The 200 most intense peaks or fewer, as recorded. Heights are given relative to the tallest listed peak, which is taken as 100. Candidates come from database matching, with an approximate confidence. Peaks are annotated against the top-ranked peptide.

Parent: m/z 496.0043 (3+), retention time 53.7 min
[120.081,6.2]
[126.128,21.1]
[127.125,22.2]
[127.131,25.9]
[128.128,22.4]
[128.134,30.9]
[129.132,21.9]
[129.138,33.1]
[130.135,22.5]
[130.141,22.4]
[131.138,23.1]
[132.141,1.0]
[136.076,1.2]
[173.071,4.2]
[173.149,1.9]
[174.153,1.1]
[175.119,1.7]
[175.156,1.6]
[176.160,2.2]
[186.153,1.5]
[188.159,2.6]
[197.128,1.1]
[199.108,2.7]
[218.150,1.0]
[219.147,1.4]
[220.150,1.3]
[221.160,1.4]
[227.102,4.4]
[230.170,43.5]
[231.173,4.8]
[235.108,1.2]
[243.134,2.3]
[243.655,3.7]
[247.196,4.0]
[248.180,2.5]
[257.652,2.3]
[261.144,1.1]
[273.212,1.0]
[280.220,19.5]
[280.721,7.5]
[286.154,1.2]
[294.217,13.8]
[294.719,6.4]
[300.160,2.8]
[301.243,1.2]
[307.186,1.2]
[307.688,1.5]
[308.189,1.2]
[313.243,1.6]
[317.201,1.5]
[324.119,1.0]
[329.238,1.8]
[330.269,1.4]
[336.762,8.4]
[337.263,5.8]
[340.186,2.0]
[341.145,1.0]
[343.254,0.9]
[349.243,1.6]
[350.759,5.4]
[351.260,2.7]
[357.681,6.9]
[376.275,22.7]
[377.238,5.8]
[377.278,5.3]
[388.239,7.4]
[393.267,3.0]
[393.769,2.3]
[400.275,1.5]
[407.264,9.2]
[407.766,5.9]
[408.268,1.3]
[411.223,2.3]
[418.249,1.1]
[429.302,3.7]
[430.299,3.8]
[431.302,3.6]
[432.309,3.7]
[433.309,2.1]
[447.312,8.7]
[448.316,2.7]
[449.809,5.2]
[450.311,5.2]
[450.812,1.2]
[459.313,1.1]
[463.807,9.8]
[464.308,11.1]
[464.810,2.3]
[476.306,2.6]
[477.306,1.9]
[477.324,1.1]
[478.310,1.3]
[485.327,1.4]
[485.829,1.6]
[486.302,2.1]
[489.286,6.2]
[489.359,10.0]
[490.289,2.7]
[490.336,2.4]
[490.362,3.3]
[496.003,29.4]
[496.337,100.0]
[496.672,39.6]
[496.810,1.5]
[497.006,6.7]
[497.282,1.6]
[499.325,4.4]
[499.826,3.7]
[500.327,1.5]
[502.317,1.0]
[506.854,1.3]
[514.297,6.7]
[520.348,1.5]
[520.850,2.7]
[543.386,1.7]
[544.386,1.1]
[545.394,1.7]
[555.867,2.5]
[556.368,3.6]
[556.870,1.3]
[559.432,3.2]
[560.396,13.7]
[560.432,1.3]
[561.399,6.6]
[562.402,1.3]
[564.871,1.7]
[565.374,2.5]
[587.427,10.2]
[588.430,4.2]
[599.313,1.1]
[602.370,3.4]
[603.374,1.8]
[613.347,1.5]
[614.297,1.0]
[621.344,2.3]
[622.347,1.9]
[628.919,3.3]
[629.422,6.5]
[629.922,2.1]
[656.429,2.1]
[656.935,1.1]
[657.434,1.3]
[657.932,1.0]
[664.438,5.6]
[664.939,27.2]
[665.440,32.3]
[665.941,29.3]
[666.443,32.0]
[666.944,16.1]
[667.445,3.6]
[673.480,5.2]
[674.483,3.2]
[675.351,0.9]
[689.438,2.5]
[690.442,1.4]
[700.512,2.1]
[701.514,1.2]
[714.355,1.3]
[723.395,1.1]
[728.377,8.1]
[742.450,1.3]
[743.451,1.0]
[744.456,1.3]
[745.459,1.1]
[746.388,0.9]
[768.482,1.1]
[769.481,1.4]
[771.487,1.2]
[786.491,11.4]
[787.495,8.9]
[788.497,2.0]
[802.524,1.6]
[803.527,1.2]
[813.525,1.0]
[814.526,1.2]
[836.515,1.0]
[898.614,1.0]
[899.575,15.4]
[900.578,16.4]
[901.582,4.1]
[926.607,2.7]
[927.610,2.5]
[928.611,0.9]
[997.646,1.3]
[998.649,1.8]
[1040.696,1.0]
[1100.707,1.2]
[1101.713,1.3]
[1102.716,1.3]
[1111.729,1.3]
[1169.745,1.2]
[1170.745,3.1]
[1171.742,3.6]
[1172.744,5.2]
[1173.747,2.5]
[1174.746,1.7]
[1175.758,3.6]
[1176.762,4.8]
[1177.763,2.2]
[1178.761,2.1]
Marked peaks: 376.275 = y1, 447.312 = y2, 560.396 = y3, 689.438 = y4, 786.491 = y5, 899.575 = y6, 587.427 = b1, 294.217 = b1++, 700.512 = b2, 350.759 = b2++, 926.607 = b4, 463.807 = b4++, 520.348 = b5++, 555.867 = b6++, 429.302 = y2-H2O, 768.482 = y5-H2O, 559.432 = a1, 898.614 = a4, 496.003 = prec+++, 340.186 = int. LPE, 411.223 = int. PEIA, 230.170 = intact tag, 126.128 = tag reporter, 127.125 = tag reporter, 127.131 = tag reporter, 128.128 = tag reporter, 128.134 = tag reporter, 129.132 = tag reporter, 129.138 = tag reporter, 130.135 = tag reporter, 130.141 = tag reporter, 131.138 = tag reporter, 132.141 = tag reporter M+1, 231.173 = intact tag M+1, 294.719 = b1++ M+1, 351.260 = b2++ M+1, 377.278 = y1 M+1, 448.316 = y2 M+1, 464.308 = b4++ M+1, 464.810 = b4++ M+2, 560.432 = a1 M+1, 561.399 = y3 M+1, 562.402 = y3 M+2, 588.430 = b1 M+1, 690.442 = y4 M+1, 701.514 = b2 M+1, 787.495 = y5 M+1, 788.497 = y5 M+2, 900.578 = y6 M+1, 901.582 = y6 M+2, 927.610 = b4 M+1, 928.611 = b4 M+2
Likeliest peptide: [TMT6plex]-K[TMT6plex]LPEIAK[TMT6plex]
Certainty: confident, 99%
Could also be: none
Modifications: a TMT 6/10/11-plex tag on the N-terminus, a TMT 6/10/11-plex tag on K1 and a TMT 6/10/11-plex tag on K7
Calculated monoisotopic mass: 1484.9899 Da
Intensity explained: 45%
Measured neutral mass: 1484.991 Da

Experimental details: Source species: Drosophila melanogaster. Sample details: run type: fraction series; strain: w1118; material: thorax (skeletal muscle), male; mixed conditions: age 1 week and 8 weeks; fraction: 6. Peptides were produced with trypsin as the protease. MS2 spectra: HCD, acquired on Orbitrap Fusion.